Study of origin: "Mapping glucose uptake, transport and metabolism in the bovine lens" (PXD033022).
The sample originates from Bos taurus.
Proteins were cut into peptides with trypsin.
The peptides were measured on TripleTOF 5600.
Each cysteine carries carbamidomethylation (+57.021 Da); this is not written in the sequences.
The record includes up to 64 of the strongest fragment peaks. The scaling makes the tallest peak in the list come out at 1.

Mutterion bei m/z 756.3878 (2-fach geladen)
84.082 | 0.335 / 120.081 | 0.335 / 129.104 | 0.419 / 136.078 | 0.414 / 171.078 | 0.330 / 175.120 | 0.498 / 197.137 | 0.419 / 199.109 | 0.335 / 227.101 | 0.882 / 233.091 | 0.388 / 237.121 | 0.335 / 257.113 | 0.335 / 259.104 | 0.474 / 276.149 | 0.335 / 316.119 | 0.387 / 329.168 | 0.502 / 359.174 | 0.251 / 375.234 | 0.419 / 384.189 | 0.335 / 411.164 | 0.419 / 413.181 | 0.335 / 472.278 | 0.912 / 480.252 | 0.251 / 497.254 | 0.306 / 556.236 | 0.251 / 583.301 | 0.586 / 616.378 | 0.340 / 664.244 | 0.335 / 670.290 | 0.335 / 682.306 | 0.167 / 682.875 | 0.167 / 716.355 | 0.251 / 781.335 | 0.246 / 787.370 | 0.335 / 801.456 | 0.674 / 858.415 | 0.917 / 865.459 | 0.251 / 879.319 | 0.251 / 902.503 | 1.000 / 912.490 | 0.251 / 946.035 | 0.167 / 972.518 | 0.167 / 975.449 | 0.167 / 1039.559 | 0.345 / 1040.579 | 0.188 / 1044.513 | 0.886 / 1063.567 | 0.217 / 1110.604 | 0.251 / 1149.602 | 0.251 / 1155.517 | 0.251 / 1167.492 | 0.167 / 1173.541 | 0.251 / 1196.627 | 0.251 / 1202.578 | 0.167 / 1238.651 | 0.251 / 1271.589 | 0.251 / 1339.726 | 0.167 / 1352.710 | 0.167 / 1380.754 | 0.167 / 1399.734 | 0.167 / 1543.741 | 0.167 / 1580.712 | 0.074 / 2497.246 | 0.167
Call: KLPEWAADEPVEK [secure, 99%]
Formula: C69H106N16O22; Precursor mass error: -3.8 ppm; Explained intensity: 25%; Backbone bonds with an ion: 6 of 12; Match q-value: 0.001; Species: Bos taurus
Peak labels: {"84.082": "K-NH3 immonium", "129.104": "y1-H2O+", "413.181": "internal-PEW", "472.278": "y4+", "583.301": "y5-H2O+", "716.355": "y6+", "787.370": "y7+", "858.415": "y8+", "1044.513": "y9+", "1155.517": "y10-H2O+", "1173.541": "y10+"}